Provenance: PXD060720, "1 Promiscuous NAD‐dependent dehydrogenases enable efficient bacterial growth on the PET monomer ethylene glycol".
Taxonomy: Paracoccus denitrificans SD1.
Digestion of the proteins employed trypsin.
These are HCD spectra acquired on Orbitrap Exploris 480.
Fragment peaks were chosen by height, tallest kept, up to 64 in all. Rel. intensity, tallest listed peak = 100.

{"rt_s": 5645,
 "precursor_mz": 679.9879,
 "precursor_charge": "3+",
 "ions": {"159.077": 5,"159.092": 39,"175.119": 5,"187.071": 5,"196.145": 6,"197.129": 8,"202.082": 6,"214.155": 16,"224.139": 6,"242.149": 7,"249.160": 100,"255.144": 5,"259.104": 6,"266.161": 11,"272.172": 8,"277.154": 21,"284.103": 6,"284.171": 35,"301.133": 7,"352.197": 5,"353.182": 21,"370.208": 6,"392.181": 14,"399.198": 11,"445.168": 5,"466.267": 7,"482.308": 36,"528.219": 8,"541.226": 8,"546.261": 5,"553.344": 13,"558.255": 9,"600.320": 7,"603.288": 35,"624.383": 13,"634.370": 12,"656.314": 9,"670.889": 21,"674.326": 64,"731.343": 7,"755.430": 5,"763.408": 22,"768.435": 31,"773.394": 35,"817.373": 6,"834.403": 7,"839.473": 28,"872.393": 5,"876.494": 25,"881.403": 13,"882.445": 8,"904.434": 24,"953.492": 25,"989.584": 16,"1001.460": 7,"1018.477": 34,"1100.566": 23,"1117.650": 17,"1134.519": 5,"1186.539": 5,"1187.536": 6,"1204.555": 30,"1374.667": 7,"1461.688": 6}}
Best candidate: YLDANSGLWNMVAGFDHK
P(correct): 99%
Modifications: none
Monoisotopic mass: 2036.9414 Da
Error: +0.2 ppm
Bonds covered: 13 of 17
Protein match: Aminotransferase (Pden_3984, A1B956)
Protein positions: 49-66
Protein's organism: Paracoccus denitrificans
Measured neutral mass: 2036.942 Da
Order not shown by the fragments: Y1-L2, A4-N5, G7-L8, H17-K18
Peak labels:
* 284.171 = y2
* 399.198 = y3
* 546.261 = y4
* 603.288 = y5
* 674.326 = y6
* 773.394 = y7
* 904.434 = y8
* 1018.477 = y9
* 1204.555 = y10
* 1374.667 = y12
* 1461.688 = y13
* 731.343 = y13++
* 881.403 = y16++
* 277.154 = b2
* 392.181 = b3
* 834.403 = b8
* 1134.519 = b10
* 266.161 = y2-H2O
* 656.314 = y6-H2O
* 1186.539 = y10-H2O
* 1187.536 = y10-NH3
* 872.393 = y16-H2O++
* 817.373 = b8-NH3
* 249.160 = a2
* 159.077 = internal DA-CO
* 187.071 = internal DA
* 202.082 = internal NS
* 259.104 = internal NSG
* 159.092 = W immonium